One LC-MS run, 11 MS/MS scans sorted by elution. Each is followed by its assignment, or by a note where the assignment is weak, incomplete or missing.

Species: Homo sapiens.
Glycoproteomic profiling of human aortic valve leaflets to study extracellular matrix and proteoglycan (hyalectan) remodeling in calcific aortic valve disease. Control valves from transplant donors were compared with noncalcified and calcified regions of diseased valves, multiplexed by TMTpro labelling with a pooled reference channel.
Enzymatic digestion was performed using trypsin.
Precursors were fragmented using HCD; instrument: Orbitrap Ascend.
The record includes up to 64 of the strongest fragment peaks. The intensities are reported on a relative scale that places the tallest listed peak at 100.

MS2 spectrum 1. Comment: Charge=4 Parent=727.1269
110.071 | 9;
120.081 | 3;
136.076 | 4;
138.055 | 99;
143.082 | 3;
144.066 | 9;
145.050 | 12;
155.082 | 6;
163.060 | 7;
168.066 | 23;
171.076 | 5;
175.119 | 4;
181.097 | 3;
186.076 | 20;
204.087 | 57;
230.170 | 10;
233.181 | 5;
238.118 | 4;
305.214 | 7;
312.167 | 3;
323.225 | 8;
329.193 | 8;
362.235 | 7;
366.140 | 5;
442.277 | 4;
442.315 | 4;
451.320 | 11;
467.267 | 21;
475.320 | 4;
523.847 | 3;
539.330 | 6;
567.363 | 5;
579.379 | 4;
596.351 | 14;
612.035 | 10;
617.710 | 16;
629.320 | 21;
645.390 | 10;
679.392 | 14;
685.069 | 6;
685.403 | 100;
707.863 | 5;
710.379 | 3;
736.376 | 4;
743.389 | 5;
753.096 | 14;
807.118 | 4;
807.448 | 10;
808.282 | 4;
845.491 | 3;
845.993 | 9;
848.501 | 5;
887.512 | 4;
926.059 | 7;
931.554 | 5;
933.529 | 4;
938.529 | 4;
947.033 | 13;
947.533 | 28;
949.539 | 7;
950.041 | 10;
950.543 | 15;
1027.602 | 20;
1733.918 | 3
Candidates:
* [TMTpro]-GIN[Glycan:HexNAc2Hex4]ESYK[TMTpro]K[TMTpro] | probable
Monoisotopic mass: 2904.4784 Da
Precursor mass error: +0.0 ppm
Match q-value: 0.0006
Source protein: Palmitoyl-protein thioesterase 1 (PPT1, P50897)
Location: 210-217
Order not fixed by the main ion series: N3-E4
Ions assigned:
136.076,imm. Y
138.055,oxonium HexNAc fragment
144.066,oxonium HexNAc fragment
168.066,oxonium HexNAc-2H2O
186.076,oxonium HexNAc-H2O
204.087,oxonium HexNAc
305.214,cleaved tag
362.235,b1+
366.140,oxonium HexHexNAc
442.315,y2++
451.320,y1+
475.320,b2+
523.847,y3++
567.363,y4++
617.710,Y0+++
685.403,Y1+++
753.096,Y2+++
807.118,Y3+++
807.448,Y3+++ M+1
926.059,Y0++
1027.602,Y1++

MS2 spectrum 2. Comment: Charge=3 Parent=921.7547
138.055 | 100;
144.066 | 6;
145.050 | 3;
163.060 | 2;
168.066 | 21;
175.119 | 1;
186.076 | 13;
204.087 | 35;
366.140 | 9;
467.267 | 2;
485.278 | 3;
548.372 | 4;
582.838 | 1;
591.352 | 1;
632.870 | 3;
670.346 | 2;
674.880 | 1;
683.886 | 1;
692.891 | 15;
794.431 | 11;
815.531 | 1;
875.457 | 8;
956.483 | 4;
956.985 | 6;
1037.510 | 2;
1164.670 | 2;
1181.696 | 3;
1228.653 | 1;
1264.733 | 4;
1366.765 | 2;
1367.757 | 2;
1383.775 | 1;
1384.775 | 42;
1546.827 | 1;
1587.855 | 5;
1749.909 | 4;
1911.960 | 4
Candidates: no peptide assigned

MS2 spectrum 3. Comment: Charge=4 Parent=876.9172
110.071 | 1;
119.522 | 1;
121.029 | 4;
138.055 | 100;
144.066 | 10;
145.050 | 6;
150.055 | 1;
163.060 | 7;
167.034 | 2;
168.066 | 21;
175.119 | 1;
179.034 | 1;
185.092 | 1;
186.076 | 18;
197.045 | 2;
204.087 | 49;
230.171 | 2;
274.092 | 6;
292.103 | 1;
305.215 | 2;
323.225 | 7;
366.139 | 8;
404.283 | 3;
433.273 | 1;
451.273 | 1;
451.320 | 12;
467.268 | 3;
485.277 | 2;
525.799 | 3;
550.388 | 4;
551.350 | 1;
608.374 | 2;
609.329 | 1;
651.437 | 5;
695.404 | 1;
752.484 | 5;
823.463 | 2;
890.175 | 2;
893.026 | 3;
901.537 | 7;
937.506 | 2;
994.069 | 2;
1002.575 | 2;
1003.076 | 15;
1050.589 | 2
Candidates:
* [TMTpro]-VFGSQNLTTVK[TMTpro] carrying about 1703 Da of N-glycan of unsettled composition | probable
Ions assigned:
138.055,oxonium HexNAc fragment
144.066,oxonium HexNAc fragment
168.066,oxonium HexNAc-2H2O
186.076,oxonium HexNAc-H2O
204.087,oxonium HexNAc
305.215,cleaved tag
366.139,oxonium HexHexNAc
404.283,b1+
451.273,Y0++++
451.320,y1+
550.388,y2+
551.350,b2+
608.374,b3+
651.437,y3+
695.404,b4+
752.484,y4+
823.463,b5+
901.537,Y0++
937.506,b6+
1003.076,Y1++
1050.589,b7+

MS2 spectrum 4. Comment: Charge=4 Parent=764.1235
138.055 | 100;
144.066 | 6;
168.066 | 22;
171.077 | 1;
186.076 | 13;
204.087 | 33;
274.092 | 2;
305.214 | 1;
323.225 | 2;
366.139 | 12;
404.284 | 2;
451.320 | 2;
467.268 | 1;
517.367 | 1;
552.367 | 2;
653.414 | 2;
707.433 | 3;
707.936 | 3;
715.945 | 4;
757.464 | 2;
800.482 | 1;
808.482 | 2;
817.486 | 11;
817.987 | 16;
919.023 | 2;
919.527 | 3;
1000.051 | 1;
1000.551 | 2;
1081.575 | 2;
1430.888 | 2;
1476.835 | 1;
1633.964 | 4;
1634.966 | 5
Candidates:
* [TMTpro]-VLN[Glycan:HexNAc4Hex5]FTTK[TMTpro] | probable
Monoisotopic mass: 3052.4606 Da
Precursor mass error: +1.4 ppm
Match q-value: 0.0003
Source protein: Complement component C6 (C6, P13671)
Location: 322-328
Order not fixed by the main ion series: none
Ions assigned:
138.055,oxonium HexNAc fragment
144.066,oxonium HexNAc fragment
168.066,oxonium HexNAc-2H2O
186.076,oxonium HexNAc-H2O
204.087,oxonium HexNAc
305.214,cleaved tag
366.139,oxonium HexHexNAc
404.284,b1+
451.320,y1+
517.367,b2+
552.367,y2+
653.414,y3+
715.945,Y0++
800.482,y4+
817.486,Y1++
817.987,Y1++ M+1
919.023,Y2++
919.527,Y2++ M+1
1000.051,Y3++
1000.551,Y3++ M+1
1430.888,Y0+
1633.964,Y1+
1634.966,Y1+ M+1

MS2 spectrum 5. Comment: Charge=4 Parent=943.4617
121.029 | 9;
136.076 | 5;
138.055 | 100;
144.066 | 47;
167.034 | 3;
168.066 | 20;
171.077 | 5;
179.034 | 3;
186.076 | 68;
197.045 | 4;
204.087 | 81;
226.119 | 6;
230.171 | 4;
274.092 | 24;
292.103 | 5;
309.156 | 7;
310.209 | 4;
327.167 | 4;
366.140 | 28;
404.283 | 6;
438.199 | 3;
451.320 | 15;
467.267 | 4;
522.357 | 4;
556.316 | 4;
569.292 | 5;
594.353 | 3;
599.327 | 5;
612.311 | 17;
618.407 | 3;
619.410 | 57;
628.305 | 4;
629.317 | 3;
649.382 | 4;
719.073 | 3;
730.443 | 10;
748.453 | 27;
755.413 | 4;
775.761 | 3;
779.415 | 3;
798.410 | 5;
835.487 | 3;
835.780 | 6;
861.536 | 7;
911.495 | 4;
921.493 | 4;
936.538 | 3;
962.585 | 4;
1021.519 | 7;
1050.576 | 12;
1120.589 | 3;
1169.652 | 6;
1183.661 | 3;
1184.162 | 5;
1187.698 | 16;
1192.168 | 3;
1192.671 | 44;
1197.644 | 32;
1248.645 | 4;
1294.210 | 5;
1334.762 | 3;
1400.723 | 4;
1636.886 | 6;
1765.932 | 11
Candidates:
* [TMTpro]-VSGTVSTNFPQTIEPAK[TMTpro], carrying O-linked sugar of composition HexNAc3Hex3NeuAc1 (+1386.492 Da) at an undetermined site | probable
Ions assigned:
138.055,oxonium HexNAc fragment
144.066,oxonium HexNAc fragment
168.066,oxonium HexNAc-2H2O
186.076,oxonium HexNAc-H2O
204.087,oxonium HexNAc
226.119,internal PQ
274.092,oxonium NeuAc-H2O
292.103,oxonium NeuAc
309.156,internal PQT-H2O
310.209,y3++
327.167,internal PQT
366.140,oxonium HexHexNAc
404.283,b1+
451.320,y1+
522.357,y2+
569.292,internal PQTIE
594.353,y8++
619.410,y3+
649.382,b4+
730.443,b5-H2O+
748.453,b5+
835.487,b6+
861.536,y5+
936.538,b7+
962.585,y6+
1050.576,b8+
1169.652,a9+
1187.698,y8+
1192.671,Y0++
1197.644,b9+
1294.210,Y1++
1334.762,y9+
1636.886,b13+
1765.932,b14+

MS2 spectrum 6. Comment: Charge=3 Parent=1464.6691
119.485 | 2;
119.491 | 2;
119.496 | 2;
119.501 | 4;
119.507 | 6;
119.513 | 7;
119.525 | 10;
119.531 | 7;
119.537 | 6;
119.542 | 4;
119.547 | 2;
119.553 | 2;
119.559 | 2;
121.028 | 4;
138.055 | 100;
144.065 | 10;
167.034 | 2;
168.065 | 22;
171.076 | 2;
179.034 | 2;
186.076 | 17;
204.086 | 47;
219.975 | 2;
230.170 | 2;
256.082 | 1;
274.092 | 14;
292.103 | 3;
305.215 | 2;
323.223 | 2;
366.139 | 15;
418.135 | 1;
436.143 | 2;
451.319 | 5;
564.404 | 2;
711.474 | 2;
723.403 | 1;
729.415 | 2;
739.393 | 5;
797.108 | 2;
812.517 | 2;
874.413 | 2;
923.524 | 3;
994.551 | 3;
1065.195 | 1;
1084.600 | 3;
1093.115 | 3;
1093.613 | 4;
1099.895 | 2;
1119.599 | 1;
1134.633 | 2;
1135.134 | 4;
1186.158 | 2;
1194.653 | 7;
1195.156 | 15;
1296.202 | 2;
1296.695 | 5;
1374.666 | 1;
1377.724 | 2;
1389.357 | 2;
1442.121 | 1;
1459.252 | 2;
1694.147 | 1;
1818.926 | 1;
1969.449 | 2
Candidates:
* [TMTpro]-TFADLAAHN[Glycan:HexNAc4Hex5NeuAc2]QTFLK[TMTpro] isolated at M+2 | probable
Monoisotopic mass: 4388.9913 Da
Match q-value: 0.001
Source protein: Collagen alpha-6(VI) chain (COL6A6, A6NMZ7)
Location: 392-405
Order not fixed by the main ion series: T1-D4, L5-A6, H8-Q10
Ions assigned:
138.055,oxonium HexNAc fragment
144.065,oxonium HexNAc fragment
168.065,oxonium HexNAc-2H2O
186.076,oxonium HexNAc-H2O
204.086,oxonium HexNAc
274.092,oxonium NeuAc-H2O
292.103,oxonium NeuAc
305.215,cleaved tag
366.139,oxonium HexHexNAc
451.319,y1+
564.404,y2+
711.474,y3+
739.393,b4+
812.517,y4+
923.524,b6+
994.551,b7+
1093.115,Y0++
1093.613,Y0++ M+1
1194.653,Y1++
1195.156,Y1++ M+1
1296.202,Y2++
1296.695,Y2++ M+1

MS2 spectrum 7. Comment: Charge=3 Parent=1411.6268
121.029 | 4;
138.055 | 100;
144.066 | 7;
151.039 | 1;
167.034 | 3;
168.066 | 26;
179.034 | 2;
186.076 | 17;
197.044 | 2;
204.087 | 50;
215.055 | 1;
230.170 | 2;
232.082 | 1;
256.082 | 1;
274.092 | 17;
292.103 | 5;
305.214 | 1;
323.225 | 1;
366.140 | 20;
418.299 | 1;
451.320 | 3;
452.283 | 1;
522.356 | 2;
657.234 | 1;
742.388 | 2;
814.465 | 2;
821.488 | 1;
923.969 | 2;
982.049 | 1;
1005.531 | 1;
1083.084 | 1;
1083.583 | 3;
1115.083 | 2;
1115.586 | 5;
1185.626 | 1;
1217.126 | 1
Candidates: no peptide assigned

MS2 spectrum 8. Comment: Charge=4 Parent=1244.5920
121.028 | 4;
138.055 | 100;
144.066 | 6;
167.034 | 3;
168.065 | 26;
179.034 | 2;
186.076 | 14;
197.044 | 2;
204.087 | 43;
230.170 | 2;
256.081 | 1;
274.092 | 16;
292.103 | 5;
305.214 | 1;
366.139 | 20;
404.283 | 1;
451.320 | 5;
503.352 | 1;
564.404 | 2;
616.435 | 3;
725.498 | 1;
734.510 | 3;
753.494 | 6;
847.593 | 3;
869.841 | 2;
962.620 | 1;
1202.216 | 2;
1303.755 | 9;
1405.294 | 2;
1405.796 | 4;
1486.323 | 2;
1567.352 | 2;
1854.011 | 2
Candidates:
* [TMTpro]-VVLHPN[Glycan:HexNAc5Hex6NeuAc2]YSQVDIGLIK[TMTpro] isolated at M+2 | probable
Monoisotopic mass: 4972.3229 Da
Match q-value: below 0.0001
Source protein: Haptoglobin (HP, P00738)
Location: 236-251
Order not fixed by the main ion series: P5-V10, G13-L14
Ions assigned:
138.055,oxonium HexNAc fragment
144.066,oxonium HexNAc fragment
168.065,oxonium HexNAc-2H2O
186.076,oxonium HexNAc-H2O
204.087,oxonium HexNAc
274.092,oxonium NeuAc-H2O
292.103,oxonium NeuAc
305.214,cleaved tag
366.139,oxonium HexHexNAc
404.283,b1+
451.320,y1+
503.352,b2+
564.404,y2+
616.435,b3+
725.498,a4+
734.510,y4+
753.494,b4+
847.593,y5+
962.620,y6+
1202.216,Y0++
1303.755,Y1++
1405.294,Y2++
1405.796,Y2++ M+1
1486.323,Y3++
1567.352,Y4++

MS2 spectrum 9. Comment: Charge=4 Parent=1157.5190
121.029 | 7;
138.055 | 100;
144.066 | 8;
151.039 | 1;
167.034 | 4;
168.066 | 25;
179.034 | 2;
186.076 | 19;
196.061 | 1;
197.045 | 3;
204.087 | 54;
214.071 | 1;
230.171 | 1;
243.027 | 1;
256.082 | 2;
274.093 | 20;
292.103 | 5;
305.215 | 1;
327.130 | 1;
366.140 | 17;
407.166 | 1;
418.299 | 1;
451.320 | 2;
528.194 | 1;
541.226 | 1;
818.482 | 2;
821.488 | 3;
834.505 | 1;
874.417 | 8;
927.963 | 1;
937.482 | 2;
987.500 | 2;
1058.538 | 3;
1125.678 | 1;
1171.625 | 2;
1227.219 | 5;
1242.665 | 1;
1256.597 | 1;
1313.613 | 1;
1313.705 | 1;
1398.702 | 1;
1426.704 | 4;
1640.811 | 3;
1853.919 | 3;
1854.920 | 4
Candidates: no confident match

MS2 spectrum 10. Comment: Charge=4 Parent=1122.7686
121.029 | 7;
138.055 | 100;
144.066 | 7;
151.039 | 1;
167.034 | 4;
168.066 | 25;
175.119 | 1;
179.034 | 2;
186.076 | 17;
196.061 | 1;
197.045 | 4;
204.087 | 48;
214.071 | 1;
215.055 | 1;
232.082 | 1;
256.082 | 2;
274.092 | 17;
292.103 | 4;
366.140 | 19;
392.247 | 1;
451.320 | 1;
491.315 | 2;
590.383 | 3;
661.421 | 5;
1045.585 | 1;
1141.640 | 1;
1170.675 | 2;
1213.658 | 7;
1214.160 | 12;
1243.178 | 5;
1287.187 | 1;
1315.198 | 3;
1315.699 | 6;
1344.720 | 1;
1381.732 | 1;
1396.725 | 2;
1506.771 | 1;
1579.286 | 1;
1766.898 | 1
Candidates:
* [TMTpro]-SVVAPATDGGLNLTSTFLR carrying about 2264 Da of N-glycan of unsettled composition, taking the precursor as the M+1 isotope peak | probable
Ions assigned:
138.055,oxonium HexNAc fragment
144.066,oxonium HexNAc fragment
168.066,oxonium HexNAc-2H2O
175.119,y1+
186.076,oxonium HexNAc-H2O
204.087,oxonium HexNAc
366.140,oxonium HexHexNAc
392.247,b1+
491.315,b2+
590.383,b3+
661.421,b4+
1045.585,b8+
1213.658,Y1++
1214.160,Y1++ M+1
1315.198,Y2++
1315.699,Y2++ M+1

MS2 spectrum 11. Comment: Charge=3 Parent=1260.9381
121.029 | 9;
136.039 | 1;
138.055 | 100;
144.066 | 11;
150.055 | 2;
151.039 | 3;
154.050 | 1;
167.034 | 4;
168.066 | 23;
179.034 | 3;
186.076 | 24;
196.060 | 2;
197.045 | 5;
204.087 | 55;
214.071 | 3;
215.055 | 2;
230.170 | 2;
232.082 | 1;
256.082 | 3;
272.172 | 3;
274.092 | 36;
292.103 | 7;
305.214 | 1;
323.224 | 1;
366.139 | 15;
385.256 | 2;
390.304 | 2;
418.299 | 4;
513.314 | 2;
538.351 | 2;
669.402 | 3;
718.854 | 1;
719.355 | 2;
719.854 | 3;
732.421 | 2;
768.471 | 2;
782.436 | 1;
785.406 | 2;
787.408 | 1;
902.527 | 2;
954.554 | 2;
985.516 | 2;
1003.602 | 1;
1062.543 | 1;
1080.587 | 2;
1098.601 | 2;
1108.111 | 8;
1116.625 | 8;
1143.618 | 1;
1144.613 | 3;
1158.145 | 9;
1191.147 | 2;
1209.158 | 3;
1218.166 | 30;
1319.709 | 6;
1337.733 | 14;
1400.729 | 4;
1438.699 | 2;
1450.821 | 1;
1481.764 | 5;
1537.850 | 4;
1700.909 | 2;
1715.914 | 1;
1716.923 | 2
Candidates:
* [TMTpro]-LN[Glycan:HexNAc3Hex4NeuAc1]YSLPTGQWVGVQLPR | probable
Monoisotopic mass: 3779.7836 Da
Precursor mass error: +2.4 ppm
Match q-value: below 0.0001
Source protein: Tenascin (TNC, P24821)
Location: 1017-1033
Order not fixed by the main ion series: P6-Q9, G12-V13, P16-R17
Ions assigned:
138.055,oxonium HexNAc fragment
144.066,oxonium HexNAc fragment
168.066,oxonium HexNAc-2H2O
186.076,oxonium HexNAc-H2O
204.087,oxonium HexNAc
272.172,y2+
274.092,oxonium NeuAc-H2O
292.103,oxonium NeuAc
305.214,cleaved tag
366.139,oxonium HexHexNAc
385.256,y3+
390.304,a1+
418.299,b1+
513.314,y4+
669.402,y6+
768.471,y7+
782.436,b4+
954.554,y8+
1116.625,Y0++
1218.166,Y1++
1337.733,y12+
1400.729,Y3++
1450.821,y13+
1481.764,Y4++
1537.850,y14+
1700.909,y15+